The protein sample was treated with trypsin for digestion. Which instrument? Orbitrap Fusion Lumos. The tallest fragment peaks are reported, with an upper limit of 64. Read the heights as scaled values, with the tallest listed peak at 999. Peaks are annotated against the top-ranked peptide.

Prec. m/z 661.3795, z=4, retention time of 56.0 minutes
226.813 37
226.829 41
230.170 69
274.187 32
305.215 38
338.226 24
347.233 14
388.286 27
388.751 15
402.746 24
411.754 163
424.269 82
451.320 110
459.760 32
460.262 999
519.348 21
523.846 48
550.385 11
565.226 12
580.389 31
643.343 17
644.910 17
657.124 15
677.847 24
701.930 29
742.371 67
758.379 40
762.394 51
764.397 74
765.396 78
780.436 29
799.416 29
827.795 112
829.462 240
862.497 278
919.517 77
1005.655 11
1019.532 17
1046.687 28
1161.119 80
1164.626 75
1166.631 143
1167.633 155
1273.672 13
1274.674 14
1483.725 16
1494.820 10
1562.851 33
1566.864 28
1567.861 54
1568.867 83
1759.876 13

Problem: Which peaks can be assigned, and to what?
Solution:
460.262,b5²⁺
862.497,y9²⁺
451.320,y1
919.517,b5
742.371,b10²⁺
523.846,y3²⁺
305.215,tag ion
580.389,y4²⁺
701.930,y6²⁺
1046.687,y3
338.226,b3²⁺
402.746,b4²⁺
677.847,b9²⁺
519.348,b2
644.910,y5²⁺
1483.725,b10
657.124,prec-NH3⁴⁺
1759.876,b12

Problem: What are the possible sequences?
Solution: [TMTpro]-TLREN[Deamidated]GTYNEIYK[TMTpro]K[TMTpro]
Chance of being right: 99%

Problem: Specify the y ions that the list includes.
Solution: y1, y3, y4, y5, y6 and y9.